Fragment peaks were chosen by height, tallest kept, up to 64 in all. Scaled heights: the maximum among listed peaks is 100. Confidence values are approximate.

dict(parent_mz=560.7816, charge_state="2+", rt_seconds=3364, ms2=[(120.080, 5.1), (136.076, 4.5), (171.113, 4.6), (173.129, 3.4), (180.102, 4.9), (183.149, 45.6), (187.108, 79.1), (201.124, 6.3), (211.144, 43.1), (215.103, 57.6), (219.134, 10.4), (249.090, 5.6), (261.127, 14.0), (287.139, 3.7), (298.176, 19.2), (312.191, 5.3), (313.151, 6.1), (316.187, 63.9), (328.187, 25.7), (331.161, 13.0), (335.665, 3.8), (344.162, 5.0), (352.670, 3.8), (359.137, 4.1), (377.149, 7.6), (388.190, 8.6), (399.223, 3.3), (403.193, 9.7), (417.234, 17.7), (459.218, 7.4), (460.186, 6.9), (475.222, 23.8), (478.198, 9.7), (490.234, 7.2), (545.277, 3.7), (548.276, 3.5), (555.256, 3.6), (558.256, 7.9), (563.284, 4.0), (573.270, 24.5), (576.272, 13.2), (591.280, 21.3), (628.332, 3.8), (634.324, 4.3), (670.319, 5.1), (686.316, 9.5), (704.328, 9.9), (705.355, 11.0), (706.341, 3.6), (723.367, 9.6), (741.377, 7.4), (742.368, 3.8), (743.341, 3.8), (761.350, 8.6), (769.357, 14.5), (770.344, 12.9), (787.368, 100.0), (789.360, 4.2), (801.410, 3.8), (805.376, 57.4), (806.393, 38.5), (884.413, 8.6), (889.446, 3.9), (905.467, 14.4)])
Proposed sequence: DIVM(+15.99)TQTPLS [probable, 95%]
Modifications: oxidation on M4; Chemical formula: C47H81N11O18S; Calculated monoisotopic mass: 1119.5482 Da; Error: +0.4 ppm; Bonds covered: 6 of 9; Precursor neutral mass: 1119.549 Da; Residues whose order the peaks leave open: D1-V3, L9-S10
Assigned peaks: a2 at 201.124, y2 at 219.134, y3-H2O at 298.176, int TPL at 312.191, int TQT-H2O at 313.151, y3 at 316.187, b3 at 328.187, int TQT at 331.161, int M(+15.99)TQ-H2O at 359.137, int M(+15.99)TQ at 377.149, y4-H2O at 399.223, y4 at 417.234, b4 at 475.222, int M(+15.99)TQT at 478.198, a5 at 548.276, b5-H2O at 558.256, b5 at 576.272, y6-H2O at 628.332, b6-H2O at 686.316, b6 at 704.328, b7-CH4SO at 741.377, b7-H2O at 787.368, b7 at 805.376, b8-H2O at 884.413

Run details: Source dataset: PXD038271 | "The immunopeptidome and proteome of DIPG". Derived from Homo sapiens. Sample details: strain: SU-DIPG43; material: cultured cells; health: diffuse intrinsic pontine glioma; medium: tumor stem medium; extract: HLA-A2 peptide pull-down (BB7.2); method: Q Exactive Plus, nanoLC-MS/MS DDA. The peptides went into the measurement without being digested by a protease.